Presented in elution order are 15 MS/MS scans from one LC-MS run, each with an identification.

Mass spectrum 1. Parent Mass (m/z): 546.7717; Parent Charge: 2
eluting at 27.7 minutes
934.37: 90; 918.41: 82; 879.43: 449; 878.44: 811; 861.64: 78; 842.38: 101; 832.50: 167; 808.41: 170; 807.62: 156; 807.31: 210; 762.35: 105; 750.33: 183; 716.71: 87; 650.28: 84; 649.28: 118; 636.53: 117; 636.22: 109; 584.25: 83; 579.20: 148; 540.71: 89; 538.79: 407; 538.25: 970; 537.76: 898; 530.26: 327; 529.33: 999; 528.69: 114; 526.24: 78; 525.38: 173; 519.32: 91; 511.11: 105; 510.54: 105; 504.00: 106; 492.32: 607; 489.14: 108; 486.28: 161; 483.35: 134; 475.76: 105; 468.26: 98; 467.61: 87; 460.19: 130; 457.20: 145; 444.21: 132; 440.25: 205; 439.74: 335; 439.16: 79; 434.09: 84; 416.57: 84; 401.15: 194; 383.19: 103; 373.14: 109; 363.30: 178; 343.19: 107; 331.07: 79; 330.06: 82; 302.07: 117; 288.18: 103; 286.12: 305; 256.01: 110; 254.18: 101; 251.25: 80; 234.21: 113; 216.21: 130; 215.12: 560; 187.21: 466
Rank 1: TLAGNGSPGYR [secure, 99%]
Share of listed intensity explained: 43%
Cleavages seen: 7 of 10
Organism: Prymnesium parvum
What each peak is: [(537.76, "parent-H2O^2+"), (878.44, "y_9"), (492.32, "y_4"), (215.12, "b_2"), (187.21, "a_2"), (879.43, "y_9 isotope"), (439.74, "y_9^2+"), (286.12, "b_3"), (807.31, "y_8"), (750.33, "y_7"), (486.28, "a_6"), (579.20, "y_5"), (457.20, "b_5"), (636.22, "y_6"), (343.19, "b_4"), (584.25, "b_7-NH3"), (918.41, "b_10"), (439.16, "b_5-H2O")]

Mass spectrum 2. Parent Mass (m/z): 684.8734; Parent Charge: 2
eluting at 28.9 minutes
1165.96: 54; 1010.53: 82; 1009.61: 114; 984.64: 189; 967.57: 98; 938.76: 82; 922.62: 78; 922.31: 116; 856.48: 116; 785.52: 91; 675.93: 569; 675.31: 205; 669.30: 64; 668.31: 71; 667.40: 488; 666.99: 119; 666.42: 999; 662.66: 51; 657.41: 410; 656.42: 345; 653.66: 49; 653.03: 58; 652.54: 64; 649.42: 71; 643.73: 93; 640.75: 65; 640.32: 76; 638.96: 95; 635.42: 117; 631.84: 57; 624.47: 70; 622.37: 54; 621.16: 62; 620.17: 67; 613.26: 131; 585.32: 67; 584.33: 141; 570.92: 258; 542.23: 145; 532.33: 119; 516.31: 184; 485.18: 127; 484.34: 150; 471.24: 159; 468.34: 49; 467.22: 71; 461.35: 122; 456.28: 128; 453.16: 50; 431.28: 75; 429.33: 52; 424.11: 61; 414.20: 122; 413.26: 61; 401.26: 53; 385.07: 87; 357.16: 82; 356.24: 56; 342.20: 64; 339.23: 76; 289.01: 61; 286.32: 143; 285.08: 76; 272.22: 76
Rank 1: VEGVQAKPELNGK [secure, 99%]
Share of listed intensity explained: 35%
Cleavages seen: 8 of 12
Organism: Prymnesium parvum
What each peak is: [(675.93, "parent-H2O^2+"), (657.41, "y_6"), (570.92, "y_11^2+"), (984.64, "y_9"), (542.23, "y_10^2+ or y_5-H2O"), (286.32, "b_3"), (584.33, "b_6"), (414.20, "y_4-NH3"), (635.42, "y_12^2+"), (856.48, "y_8"), (967.57, "y_9-NH3"), (785.52, "y_7"), (385.07, "b_4"), (938.76, "b_9"), (357.16, "a_4"), (640.32, "y_6-NH3"), (431.28, "y_4"), (585.32, "b_6 isotope"), (413.26, "y_4-H2O")]

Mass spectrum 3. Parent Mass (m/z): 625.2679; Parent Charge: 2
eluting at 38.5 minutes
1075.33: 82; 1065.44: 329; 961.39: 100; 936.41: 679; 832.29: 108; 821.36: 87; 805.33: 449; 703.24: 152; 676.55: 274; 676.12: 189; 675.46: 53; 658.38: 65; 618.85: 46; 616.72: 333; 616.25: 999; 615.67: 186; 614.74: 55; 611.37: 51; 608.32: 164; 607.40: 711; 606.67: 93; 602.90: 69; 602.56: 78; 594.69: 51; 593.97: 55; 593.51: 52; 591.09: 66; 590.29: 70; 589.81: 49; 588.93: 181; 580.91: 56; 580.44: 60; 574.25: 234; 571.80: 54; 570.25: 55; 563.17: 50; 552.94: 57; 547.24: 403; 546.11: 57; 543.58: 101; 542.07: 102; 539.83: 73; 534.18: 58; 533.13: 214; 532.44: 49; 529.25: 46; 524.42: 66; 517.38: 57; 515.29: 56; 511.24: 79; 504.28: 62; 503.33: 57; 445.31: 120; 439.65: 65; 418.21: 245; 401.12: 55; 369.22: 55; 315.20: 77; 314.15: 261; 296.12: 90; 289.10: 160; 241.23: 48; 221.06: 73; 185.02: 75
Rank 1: ALEMEEEENR [secure, 99%]
Share of listed intensity explained: 52%
Cleavages seen: 8 of 9
Organism: Prymnesium parvum
What each peak is: [(616.25, "parent-H2O^2+"), (936.41, "y_7"), (805.33, "y_6"), (547.24, "y_4"), (1065.44, "y_8"), (314.15, "b_3"), (418.21, "y_3"), (574.25, "b_5"), (533.13, "y_8^2+"), (289.10, "y_2"), (703.24, "b_6"), (445.31, "b_4"), (832.29, "b_7"), (961.39, "b_8"), (296.12, "b_3-H2O"), (1075.33, "b_9"), (185.02, "b_2"), (401.12, "y_3-NH3"), (529.25, "y_4-H2O")]

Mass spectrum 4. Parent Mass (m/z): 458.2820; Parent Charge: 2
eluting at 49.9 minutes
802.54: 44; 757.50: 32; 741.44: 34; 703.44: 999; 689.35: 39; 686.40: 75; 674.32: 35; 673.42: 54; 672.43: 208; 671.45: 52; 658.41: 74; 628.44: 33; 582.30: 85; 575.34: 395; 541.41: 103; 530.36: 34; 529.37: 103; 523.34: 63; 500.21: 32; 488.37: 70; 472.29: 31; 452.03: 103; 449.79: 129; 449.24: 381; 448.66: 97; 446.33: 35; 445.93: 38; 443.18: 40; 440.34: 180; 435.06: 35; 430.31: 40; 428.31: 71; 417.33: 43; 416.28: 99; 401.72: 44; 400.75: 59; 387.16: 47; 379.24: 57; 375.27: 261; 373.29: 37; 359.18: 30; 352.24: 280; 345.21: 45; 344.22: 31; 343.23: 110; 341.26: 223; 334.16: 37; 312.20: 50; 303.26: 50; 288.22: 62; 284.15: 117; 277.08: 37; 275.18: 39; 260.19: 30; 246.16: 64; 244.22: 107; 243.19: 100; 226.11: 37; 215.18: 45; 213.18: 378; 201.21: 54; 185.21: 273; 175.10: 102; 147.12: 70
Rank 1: IVQSLSIR [secure, 99%]
Share of listed intensity explained: 58%
Cleavages seen: 7 of 7
Organism: Prymnesium parvum
What each peak is: [(703.44, "y_6"), (575.34, "y_5"), (449.24, "parent-H2O^2+"), (213.18, "b_2"), (352.24, "y_6^2+"), (185.21, "a_2"), (375.27, "y_3"), (341.26, "b_3"), (343.23, "y_6-H2O^2+"), (541.41, "b_5"), (175.10, "y_1"), (686.40, "y_6-NH3"), (428.31, "b_4"), (488.37, "y_4"), (523.34, "b_5-H2O"), (288.22, "y_2"), (802.54, "y_7"), (741.44, "b_7"), (628.44, "b_6")]

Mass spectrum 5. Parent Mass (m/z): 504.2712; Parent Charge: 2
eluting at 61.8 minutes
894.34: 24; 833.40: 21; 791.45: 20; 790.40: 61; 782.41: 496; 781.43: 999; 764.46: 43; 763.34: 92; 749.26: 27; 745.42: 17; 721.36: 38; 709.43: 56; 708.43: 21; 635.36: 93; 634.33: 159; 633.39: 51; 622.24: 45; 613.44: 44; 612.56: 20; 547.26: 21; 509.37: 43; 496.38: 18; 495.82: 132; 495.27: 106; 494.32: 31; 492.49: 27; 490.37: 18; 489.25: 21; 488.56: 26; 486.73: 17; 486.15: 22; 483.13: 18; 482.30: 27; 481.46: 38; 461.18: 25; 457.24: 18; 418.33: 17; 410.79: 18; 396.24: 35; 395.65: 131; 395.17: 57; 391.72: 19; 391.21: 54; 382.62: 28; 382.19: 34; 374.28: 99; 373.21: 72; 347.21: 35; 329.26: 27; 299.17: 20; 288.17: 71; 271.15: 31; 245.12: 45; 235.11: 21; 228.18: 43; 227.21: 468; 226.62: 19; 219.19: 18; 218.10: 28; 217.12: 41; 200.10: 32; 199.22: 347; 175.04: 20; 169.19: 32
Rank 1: LLFSEAEAK [secure, 99%]
Share of listed intensity explained: 63%
Cleavages seen: 5 of 8
Organism: Prymnesium parvum
What each peak is: [(781.43, "y_7"), (782.41, "y_7 isotope"), (227.21, "b_2"), (199.22, "a_2"), (634.33, "y_6"), (495.27, "parent-H2O^2+"), (374.28, "b_3"), (763.34, "y_7-H2O"), (790.40, "b_7"), (391.21, "y_7^2+"), (633.39, "a_6"), (347.21, "y_3"), (329.26, "y_3-H2O"), (547.26, "y_5"), (791.45, "b_7 isotope")]

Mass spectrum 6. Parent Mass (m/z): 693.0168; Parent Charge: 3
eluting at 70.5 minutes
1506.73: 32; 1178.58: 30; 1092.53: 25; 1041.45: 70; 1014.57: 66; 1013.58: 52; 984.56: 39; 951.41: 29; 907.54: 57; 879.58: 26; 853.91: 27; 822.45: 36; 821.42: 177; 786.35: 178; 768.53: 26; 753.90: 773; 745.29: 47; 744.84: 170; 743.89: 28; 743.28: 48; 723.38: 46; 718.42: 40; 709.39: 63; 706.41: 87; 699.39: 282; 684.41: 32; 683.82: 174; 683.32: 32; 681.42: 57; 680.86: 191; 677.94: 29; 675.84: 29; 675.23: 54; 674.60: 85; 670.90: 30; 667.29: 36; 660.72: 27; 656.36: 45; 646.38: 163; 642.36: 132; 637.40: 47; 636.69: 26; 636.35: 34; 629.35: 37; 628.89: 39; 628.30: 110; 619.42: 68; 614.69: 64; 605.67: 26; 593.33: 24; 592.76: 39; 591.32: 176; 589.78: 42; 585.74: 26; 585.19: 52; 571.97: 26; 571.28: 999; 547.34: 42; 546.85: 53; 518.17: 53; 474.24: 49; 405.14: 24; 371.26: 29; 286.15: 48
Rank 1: HINSIASPATADLSGAPPMAR [secure, 99%]
Share of listed intensity explained: 63%
Cleavages seen: 9 of 20
Organism: Prymnesium parvum
What each peak is: [(571.28, "y_5"), (753.90, "b_16^2+"), (699.39, "y_7"), (680.86, "b_14-H2O^2+"), (786.35, "y_8"), (744.84, "b_16-H2O^2+"), (646.38, "b_13^2+"), (642.36, "y_6"), (706.41, "b_7-NH3"), (619.42, "b_6-NH3"), (1014.57, "y_10"), (709.39, "b_15-H2O^2+"), (474.24, "y_4"), (286.15, "y_5^2+"), (637.40, "b_13-H2O^2+"), (723.38, "b_7"), (589.78, "b_12^2+"), (547.34, "b_5-H2O"), (718.42, "b_15^2+"), (636.35, "b_6"), (1506.73, "b_16"), (1178.58, "b_12"), (677.94, "y_14^2+")]

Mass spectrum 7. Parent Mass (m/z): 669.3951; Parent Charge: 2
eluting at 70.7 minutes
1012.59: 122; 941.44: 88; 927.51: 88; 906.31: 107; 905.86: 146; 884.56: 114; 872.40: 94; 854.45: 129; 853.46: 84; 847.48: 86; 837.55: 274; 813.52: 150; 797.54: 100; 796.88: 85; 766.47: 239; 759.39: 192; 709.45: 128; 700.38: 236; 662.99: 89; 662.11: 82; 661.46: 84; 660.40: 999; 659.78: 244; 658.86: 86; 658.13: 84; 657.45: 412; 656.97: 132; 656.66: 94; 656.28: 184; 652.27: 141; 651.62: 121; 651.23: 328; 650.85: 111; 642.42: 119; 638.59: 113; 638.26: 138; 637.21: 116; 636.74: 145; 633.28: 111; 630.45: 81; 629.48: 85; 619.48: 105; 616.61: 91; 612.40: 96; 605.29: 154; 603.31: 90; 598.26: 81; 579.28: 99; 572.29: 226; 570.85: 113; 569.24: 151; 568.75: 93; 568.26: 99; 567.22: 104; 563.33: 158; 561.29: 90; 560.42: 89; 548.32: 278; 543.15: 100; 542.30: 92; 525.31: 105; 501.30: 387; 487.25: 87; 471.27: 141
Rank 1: VLIQAIQAPGATR [secure, 99%]
Share of listed intensity explained: 30%
Cleavages seen: 6 of 12
Organism: Prymnesium parvum
What each peak is: [(660.40, "parent-H2O^2+"), (501.30, "y_5"), (837.55, "b_8"), (766.47, "b_7"), (700.38, "y_7"), (572.29, "y_6"), (813.52, "y_8"), (1012.59, "y_10"), (884.56, "y_9"), (525.31, "b_5")]

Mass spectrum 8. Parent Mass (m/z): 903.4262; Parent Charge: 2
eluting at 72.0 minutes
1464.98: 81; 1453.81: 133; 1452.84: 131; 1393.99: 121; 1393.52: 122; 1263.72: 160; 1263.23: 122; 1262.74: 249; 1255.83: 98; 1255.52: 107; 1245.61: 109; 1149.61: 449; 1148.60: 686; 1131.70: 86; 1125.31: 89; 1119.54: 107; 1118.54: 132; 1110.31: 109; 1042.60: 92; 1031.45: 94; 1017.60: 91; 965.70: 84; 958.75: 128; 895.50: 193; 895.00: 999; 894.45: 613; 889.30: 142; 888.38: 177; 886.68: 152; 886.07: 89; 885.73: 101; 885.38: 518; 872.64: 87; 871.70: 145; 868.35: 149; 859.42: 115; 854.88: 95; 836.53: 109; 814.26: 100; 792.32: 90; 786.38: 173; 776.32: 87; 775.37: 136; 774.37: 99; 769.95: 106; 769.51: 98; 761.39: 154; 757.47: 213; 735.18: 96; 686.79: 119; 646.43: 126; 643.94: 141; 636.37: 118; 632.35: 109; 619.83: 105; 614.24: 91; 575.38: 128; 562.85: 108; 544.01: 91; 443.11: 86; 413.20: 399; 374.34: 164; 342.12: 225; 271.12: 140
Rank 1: ADTSAELTELENGQTAR [probable, 90%]
Share of listed intensity explained: 16%
Cleavages seen: 6 of 16
Organism: Prymnesium parvum
What each peak is: [(894.45, "parent-H2O^2+"), (888.38, "y_8"), (775.37, "y_7"), (1118.54, "y_10"), (575.38, "b_6"), (646.43, "y_6"), (1119.54, "y_10 isotope"), (1031.45, "b_10"), (1017.60, "y_9"), (776.32, "y_7 isotope")]

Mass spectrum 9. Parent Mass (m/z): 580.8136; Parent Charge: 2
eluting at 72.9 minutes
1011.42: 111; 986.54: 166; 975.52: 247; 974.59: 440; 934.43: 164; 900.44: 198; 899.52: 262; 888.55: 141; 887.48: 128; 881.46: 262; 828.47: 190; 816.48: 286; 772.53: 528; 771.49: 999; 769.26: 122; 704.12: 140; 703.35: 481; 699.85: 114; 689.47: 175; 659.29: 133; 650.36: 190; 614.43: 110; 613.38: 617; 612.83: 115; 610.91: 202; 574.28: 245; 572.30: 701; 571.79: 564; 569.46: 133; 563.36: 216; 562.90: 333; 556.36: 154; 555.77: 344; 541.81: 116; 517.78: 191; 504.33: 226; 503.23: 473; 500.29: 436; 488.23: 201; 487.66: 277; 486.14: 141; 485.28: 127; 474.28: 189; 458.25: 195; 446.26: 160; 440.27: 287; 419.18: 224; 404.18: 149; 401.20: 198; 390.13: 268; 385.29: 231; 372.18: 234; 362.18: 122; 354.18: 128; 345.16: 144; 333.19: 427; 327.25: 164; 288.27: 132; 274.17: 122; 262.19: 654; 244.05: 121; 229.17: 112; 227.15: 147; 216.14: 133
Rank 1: SVSALEQLASR [secure, 99%]
Share of listed intensity explained: 36%
Cleavages seen: 9 of 10
Organism: Prymnesium parvum
What each peak is: [(572.30, "parent-H2O^2+"), (262.19, "y_2"), (703.35, "y_6"), (974.59, "y_9"), (333.19, "y_3"), (440.27, "b_5-H2O"), (816.48, "y_7"), (899.52, "b_9"), (881.46, "b_9-H2O"), (975.52, "y_9 isotope"), (574.28, "y_5"), (458.25, "b_5"), (828.47, "b_8"), (986.54, "b_10"), (327.25, "b_4-H2O"), (446.26, "y_4"), (556.36, "y_5-H2O"), (345.16, "b_4"), (887.48, "y_8"), (274.17, "b_3")]

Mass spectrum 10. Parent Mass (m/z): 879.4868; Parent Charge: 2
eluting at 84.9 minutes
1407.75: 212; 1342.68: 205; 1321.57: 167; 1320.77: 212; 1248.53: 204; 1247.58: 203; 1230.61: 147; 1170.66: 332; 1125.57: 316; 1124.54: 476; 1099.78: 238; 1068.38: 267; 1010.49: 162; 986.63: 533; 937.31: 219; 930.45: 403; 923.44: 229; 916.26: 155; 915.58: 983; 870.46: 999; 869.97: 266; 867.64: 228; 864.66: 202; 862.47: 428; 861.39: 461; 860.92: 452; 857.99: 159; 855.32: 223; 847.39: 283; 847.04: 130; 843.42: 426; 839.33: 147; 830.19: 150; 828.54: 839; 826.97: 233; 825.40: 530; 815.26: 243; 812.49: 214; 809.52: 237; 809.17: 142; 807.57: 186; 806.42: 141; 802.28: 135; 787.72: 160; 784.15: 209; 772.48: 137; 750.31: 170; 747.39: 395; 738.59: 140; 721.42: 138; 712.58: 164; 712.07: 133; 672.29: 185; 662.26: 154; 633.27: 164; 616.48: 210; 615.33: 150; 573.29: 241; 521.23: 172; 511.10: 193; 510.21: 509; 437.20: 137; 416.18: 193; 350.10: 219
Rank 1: AQSSTIALASPTGVSVLR [probable, 90%]
Share of listed intensity explained: 34%
Cleavages seen: 6 of 17
Organism: Prymnesium parvum
What each peak is: [(870.46, "parent-H2O^2+"), (915.58, "y_9"), (828.54, "y_8"), (986.63, "y_10"), (825.40, "b_9-H2O"), (843.42, "b_9"), (930.45, "b_10"), (1170.66, "y_12"), (573.29, "y_5"), (1099.78, "y_11"), (1010.49, "b_11-NH3"), (772.48, "b_8")]

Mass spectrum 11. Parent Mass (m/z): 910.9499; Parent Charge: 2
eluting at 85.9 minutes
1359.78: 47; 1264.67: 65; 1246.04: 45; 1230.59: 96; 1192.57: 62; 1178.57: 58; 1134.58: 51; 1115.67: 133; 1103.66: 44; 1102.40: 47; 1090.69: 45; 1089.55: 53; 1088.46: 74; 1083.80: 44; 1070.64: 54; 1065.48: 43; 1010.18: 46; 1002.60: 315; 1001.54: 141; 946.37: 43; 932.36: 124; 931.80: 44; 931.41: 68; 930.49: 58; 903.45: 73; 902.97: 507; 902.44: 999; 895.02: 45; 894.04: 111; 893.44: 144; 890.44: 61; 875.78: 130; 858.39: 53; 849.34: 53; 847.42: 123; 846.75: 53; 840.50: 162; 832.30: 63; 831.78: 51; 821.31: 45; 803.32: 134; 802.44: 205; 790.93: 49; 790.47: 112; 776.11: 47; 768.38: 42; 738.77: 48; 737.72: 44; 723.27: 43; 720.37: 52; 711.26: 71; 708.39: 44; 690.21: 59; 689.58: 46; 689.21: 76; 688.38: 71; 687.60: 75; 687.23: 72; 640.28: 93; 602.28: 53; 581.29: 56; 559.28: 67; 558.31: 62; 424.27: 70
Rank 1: ELGYEDIAKDEAQLAR [probable, 90%]
Share of listed intensity explained: 33%
Cleavages seen: 5 of 15
Organism: Prymnesium parvum
What each peak is: [(902.44, "parent-H2O^2+"), (1002.60, "b_9-NH3"), (802.44, "y_7"), (1001.54, "y_9"), (803.32, "y_7 isotope"), (689.21, "b_6-H2O"), (558.31, "y_5"), (930.49, "y_8"), (1134.58, "b_10")]

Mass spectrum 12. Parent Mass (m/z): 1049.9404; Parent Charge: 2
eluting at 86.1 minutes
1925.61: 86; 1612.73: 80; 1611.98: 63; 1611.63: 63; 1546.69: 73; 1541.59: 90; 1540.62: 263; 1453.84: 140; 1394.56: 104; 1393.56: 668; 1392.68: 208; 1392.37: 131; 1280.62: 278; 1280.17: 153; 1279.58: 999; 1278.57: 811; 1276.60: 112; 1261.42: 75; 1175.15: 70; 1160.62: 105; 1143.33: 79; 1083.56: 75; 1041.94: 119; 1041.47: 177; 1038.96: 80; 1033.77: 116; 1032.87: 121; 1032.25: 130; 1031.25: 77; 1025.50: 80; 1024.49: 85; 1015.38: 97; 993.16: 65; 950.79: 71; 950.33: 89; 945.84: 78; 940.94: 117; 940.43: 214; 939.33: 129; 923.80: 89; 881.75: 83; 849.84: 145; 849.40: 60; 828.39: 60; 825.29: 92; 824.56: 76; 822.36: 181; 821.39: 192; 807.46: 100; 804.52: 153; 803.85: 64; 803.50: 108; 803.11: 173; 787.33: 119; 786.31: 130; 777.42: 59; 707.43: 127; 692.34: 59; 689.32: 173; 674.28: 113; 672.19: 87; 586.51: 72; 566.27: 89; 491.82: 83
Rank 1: AESGGSAFNPELDEEFEDR [probable, 90%]
Share of listed intensity explained: 26%
Cleavages seen: 7 of 18
Organism: Prymnesium parvum
What each peak is: [(1278.57, "y_10"), (1392.68, "y_11"), (821.39, "b_9"), (689.32, "b_8-H2O"), (939.33, "y_7"), (707.43, "b_8"), (803.50, "b_9-H2O"), (1160.62, "b_12"), (807.46, "y_6-NH3"), (950.33, "y_17^2+"), (566.27, "y_4"), (1143.33, "b_12-NH3"), (824.56, "y_6"), (1261.42, "y_10-NH3"), (849.40, "y_14^2+")]

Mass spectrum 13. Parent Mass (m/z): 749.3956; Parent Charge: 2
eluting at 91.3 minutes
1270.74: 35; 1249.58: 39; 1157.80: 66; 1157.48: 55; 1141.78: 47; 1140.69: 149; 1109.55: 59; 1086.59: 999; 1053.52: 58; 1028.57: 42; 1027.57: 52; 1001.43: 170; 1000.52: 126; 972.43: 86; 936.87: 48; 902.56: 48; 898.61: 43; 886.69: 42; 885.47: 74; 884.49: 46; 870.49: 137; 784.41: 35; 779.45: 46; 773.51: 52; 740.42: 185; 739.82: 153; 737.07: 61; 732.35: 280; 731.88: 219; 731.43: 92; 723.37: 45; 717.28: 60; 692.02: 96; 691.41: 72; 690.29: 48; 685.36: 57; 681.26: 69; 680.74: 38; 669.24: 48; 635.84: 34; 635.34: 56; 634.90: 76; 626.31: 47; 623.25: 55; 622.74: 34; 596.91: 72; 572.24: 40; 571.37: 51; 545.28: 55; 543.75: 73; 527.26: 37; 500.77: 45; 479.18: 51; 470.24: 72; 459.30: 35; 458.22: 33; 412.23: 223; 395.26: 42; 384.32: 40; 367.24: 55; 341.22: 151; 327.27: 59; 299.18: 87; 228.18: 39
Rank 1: LNLAPSEDLDAALR [probable, 90%]
Share of listed intensity explained: 42%
Cleavages seen: 6 of 13
Organism: Prymnesium parvum
What each peak is: [(1086.59, "y_10"), (412.23, "b_4"), (740.42, "parent-H2O^2+"), (341.22, "b_3"), (1140.69, "y_11-NH3"), (972.43, "y_9-NH3"), (885.47, "y_8-NH3"), (545.28, "y_5"), (1157.48, "y_11"), (773.51, "y_7"), (902.56, "y_8"), (1141.78, "y_11-NH3 isotope"), (884.49, "y_8-H2O"), (395.26, "b_4-NH3"), (384.32, "a_4"), (228.18, "b_2"), (527.26, "y_5-H2O"), (1270.74, "y_12")]

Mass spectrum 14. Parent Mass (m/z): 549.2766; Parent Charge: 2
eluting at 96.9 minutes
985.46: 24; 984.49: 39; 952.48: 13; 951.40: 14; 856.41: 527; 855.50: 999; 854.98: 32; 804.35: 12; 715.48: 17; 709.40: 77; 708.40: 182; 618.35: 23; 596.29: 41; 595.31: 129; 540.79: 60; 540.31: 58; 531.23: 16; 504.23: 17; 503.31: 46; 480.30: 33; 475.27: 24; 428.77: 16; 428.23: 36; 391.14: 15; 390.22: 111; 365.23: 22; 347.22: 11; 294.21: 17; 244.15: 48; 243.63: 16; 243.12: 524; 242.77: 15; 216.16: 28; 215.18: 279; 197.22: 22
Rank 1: LEFLDDAFK [secure, 99%]
Share of listed intensity explained: 91%
Cleavages seen: 7 of 8
Organism: Prymnesium parvum
What each peak is: [(855.50, "y_7"), (856.41, "y_7 isotope"), (243.12, "b_2"), (215.18, "a_2"), (708.40, "y_6"), (595.31, "y_5"), (390.22, "b_3"), (709.40, "y_6 isotope"), (540.31, "parent-H2O^2+"), (503.31, "b_4"), (596.29, "y_5 isotope"), (984.49, "y_8"), (428.23, "y_7^2+"), (480.30, "y_4"), (475.27, "a_4"), (985.46, "y_8 isotope"), (618.35, "b_5"), (365.23, "y_3"), (504.23, "b_4 isotope"), (294.21, "y_2"), (391.14, "b_3 isotope"), (347.22, "y_3-H2O")]

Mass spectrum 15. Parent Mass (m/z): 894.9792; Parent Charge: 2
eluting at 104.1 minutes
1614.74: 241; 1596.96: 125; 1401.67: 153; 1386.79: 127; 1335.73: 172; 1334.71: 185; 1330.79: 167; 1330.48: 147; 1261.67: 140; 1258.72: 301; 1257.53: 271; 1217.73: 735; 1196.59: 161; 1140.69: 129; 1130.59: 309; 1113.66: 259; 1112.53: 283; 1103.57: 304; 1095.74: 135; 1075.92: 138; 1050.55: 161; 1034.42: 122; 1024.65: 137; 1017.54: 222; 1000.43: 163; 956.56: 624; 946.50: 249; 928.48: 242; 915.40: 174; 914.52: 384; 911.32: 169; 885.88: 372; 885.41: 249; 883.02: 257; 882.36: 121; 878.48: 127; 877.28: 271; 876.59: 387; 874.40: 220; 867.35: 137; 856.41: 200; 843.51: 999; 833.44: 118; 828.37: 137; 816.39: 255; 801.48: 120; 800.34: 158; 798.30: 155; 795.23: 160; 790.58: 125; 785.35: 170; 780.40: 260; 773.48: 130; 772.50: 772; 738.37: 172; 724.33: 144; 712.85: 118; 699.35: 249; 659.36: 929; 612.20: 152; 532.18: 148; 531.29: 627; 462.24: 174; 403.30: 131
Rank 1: AGTSAALNFLALQQEVR [secure, 99%]
Share of listed intensity explained: 56%
Cleavages seen: 12 of 16
Organism: Prymnesium parvum
What each peak is: [(843.51, "y_7"), (659.36, "y_5"), (772.50, "y_6"), (1217.73, "y_10"), (531.29, "y_4"), (956.56, "y_8"), (885.88, "parent-H2O^2+"), (1130.59, "b_12"), (1103.57, "y_9"), (1258.72, "b_13"), (1112.53, "b_12-H2O"), (780.40, "y_14^2+"), (816.39, "b_9-NH3"), (946.50, "b_10"), (928.48, "b_10-H2O"), (1614.74, "b_16"), (1017.54, "b_11"), (1330.79, "y_11"), (1000.43, "b_11-NH3"), (1401.67, "y_12"), (532.18, "y_4 isotope"), (403.30, "y_3"), (773.48, "y_6 isotope"), (1386.79, "b_14"), (833.44, "b_9")]

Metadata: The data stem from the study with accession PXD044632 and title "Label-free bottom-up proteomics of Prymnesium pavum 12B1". This sample is of Prymnesium parvum origin. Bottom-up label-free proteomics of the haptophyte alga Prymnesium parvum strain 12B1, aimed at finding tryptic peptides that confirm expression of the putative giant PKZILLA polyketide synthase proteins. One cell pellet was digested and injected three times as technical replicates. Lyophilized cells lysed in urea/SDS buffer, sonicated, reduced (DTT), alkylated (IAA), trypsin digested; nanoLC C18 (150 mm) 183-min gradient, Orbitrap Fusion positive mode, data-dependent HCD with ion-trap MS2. Sample conditions: strain: 12B1; material: lyophilized cell pellet; extract: tryptic peptides (urea/SDS lysate). The peptides result from digestion with trypsin. Measured on Orbitrap Fusion (CID). Fragments were measured at unit resolution, so match them within 0.5 m/z.